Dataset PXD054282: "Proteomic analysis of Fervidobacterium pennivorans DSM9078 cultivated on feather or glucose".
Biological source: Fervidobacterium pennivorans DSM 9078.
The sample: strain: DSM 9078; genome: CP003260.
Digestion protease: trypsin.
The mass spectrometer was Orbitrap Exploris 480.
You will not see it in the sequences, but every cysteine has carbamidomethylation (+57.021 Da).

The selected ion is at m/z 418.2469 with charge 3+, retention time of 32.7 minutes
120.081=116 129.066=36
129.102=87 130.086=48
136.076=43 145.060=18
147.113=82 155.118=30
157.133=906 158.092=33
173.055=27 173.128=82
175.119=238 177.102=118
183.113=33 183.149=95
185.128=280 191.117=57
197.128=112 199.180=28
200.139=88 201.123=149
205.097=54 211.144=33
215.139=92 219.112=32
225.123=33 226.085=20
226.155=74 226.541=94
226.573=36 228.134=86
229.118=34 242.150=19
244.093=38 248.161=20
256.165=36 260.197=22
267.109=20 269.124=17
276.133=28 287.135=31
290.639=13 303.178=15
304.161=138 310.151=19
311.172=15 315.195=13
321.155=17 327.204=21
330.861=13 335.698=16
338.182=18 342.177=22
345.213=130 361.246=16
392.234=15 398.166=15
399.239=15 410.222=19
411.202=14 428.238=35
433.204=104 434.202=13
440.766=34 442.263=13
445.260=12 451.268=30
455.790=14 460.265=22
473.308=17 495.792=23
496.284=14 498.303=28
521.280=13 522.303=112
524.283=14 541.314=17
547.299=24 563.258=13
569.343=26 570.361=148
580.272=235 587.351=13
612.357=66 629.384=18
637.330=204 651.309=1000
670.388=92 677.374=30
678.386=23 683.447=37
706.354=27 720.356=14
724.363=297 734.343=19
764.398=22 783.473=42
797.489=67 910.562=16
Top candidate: VENLNIPKPTK
Confidence: highly likely, 90%
Other possibilities: nothing close
Mods: none; Elemental formula: C56H97N15O17; Calculated monoisotopic mass: 1251.7187 Da; Bonds covered: 9 of 10; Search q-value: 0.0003; Protein: Phosphoribosylformylglycinamidine synthase subunit PurL (purL, H9UD59); Organism: Fervidobacterium pennivorans; Order not shown by the fragments: V1-E2
Assigned peaks: 147.11 y1, 248.16 y2, 345.21 y3, 473.31 y4, 570.36 y5, 683.45 y6, 797.49 y7, 455.79 y8 2+, 229.12 b2, 129.10 y1-H2O, 130.09 y1-NH3, 327.20 y3-H2O, 201.12 a2
Another precursor seems to contribute: AIAFEER/2 at m/z 418.22, with 175.12 y1, 185.13 b2, 256.17 b3, 304.16 y2, 433.20 y3, 580.27 y4, 651.31 y5, 764.40 y6